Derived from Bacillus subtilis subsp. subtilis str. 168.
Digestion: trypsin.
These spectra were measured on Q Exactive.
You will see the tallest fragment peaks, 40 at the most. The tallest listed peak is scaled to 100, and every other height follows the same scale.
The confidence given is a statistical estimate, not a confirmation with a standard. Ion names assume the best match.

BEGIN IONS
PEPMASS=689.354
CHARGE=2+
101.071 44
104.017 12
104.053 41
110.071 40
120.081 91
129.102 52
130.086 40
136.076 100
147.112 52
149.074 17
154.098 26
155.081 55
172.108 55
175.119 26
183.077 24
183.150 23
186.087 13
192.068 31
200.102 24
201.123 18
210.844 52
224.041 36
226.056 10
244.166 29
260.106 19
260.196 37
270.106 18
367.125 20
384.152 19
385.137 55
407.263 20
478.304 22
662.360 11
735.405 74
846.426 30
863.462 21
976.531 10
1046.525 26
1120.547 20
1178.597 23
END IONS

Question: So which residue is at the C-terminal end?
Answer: That is lysine (K).

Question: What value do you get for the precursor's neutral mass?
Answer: Neutral mass: 1376.693 Da; formula: (m/z − 1.00728) × 2.

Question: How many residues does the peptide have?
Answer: The peptide has 13 residues.

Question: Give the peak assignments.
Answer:
147.112,y1 +K
260.196,y2 +L
407.263,y3 +F
478.304,y4 +A
735.405,y7 +GAE
863.462,y8 +Q
976.531,y9 +L
1178.597,y11 +SD
200.102,b2 +QA
129.102,y1-H2O
130.086,y1-NH3
846.426,y8-NH3
183.077,b2-NH3
270.106,b3-NH3
384.152,b4-H2O
385.137,b4-NH3
101.071,a1
172.108,a2
186.087,internal QG
120.081,imm F

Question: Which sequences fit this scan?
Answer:
1. QASDLQGAEAFLK (prob. 99%)